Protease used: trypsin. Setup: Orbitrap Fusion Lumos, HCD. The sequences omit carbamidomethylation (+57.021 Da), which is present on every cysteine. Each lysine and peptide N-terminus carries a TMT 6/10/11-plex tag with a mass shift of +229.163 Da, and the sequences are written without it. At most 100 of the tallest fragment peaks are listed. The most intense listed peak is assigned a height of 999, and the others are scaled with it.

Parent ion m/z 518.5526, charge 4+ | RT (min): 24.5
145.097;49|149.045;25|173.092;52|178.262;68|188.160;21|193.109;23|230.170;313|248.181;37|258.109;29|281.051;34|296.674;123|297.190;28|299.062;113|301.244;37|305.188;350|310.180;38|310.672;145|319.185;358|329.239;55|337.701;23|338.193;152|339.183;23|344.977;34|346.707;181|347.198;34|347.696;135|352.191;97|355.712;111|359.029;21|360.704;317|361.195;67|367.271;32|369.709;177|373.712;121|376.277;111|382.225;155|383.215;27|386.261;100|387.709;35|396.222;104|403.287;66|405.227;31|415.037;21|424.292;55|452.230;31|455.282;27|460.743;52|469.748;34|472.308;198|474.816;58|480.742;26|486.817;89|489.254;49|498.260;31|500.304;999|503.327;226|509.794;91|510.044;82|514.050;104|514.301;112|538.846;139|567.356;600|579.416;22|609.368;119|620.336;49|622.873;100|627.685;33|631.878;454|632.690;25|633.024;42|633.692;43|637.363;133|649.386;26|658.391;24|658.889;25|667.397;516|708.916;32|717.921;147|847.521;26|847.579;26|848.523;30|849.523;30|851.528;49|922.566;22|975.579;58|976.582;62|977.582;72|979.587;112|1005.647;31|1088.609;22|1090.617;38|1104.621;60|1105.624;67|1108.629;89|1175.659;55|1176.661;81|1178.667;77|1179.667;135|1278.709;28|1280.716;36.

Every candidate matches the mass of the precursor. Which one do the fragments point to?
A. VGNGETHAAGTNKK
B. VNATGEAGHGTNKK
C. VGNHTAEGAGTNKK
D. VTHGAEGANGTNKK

Candidate C, VGNHTAEGAGTNKK. Compare the matched b and y ions: 12 for A, 8 for B, 21 for C and 9 for D.

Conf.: 99%
Interpreted peaks:
500.304 → b3
567.356 → y7^2
667.397 → y9^2
631.878 → y8^2
319.185 → b4^2
360.704 → b5-18^2
230.170 → intact tag
503.327 → y5^2
472.308 → a3
369.709 → b5^2
717.921 → y10^2
310.672 → b4-17^2
538.846 → y6^2
637.363 → b4
609.368 → a4
514.301 → precursor-17^4
376.277 → y1
396.222 → b6-18^2
514.050 → precursor-18^4
386.261 → b2
622.873 → y8-18^2
361.195 → b5-17^2
474.816 → y4^2
329.239 → b1
424.292 → y3^2
460.743 → b7-18^2
173.092 → internal TA
489.254 → b8-18^2
620.336 → b4-17
145.097 → internal TA-28
310.180 → b4-18^2
301.244 → a1
469.748 → b7^2
367.271 → y2^2
708.916 → y10-18^2
498.260 → b8^2
1005.647 → y5
405.227 → b6^2
258.109 → internal AEG
847.579 → y3
658.889 → y9-17^2
658.391 → y9-18^2